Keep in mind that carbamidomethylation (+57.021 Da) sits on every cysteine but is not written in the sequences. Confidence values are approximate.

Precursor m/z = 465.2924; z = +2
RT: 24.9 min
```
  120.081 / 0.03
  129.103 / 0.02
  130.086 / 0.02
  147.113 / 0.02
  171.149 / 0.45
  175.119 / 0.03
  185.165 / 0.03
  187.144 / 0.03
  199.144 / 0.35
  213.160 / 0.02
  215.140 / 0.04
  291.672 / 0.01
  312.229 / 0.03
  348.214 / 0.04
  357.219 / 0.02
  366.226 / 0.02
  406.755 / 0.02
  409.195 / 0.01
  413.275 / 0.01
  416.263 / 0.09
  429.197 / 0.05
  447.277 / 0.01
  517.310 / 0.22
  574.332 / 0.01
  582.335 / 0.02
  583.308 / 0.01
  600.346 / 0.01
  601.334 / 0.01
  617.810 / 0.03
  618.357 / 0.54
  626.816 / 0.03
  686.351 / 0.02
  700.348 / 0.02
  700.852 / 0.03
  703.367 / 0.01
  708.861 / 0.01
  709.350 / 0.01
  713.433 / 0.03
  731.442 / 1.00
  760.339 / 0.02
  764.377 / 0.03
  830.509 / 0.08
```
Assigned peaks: 171.15 (a2), 175.12 (y1), 185.17 (internal-VI-CO), 187.14 (internal-IT-CO), 199.14 (b2), 213.16 (internal-VI), 215.14 (internal-IT), 312.23 (b3), 357.22 (y7-H2O^2), 366.23 (y7^2), 406.76 (y8-H2O^2), 413.28 (b4), 416.26 (y4), 517.31 (y5), 600.35 (y6-H2O), 601.33 (y6-NH3), 618.36 (y6), 713.43 (y7-H2O), 731.44 (y7), 830.51 (y8)
ID: VVITTGALR (confidence 99%)
PTMs: none | Chemical formula: C41H76N12O12 | Monoisotopic mass: 928.5706 Da | Explained intensity: 87% | Backbone bonds with an ion: 6 of 8 | Measured neutral mass: 928.570 Da | Specificity: one end was not made by the enzyme | Order not shown by the fragments: G6-L8

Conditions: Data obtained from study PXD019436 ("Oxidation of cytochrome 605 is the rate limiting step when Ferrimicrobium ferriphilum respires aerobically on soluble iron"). The sample was prepared from Ferrimicrobium acidiphilum DSM 19497. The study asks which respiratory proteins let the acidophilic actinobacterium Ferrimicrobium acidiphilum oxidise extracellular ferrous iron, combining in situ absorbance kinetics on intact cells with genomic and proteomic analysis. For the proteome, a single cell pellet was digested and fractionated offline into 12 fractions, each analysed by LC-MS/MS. Sample details: strain: DSM 19497; material: cells. The proteins underwent trypsin digestion. Fragment spectra were generated by HCD and measured on Orbitrap Fusion.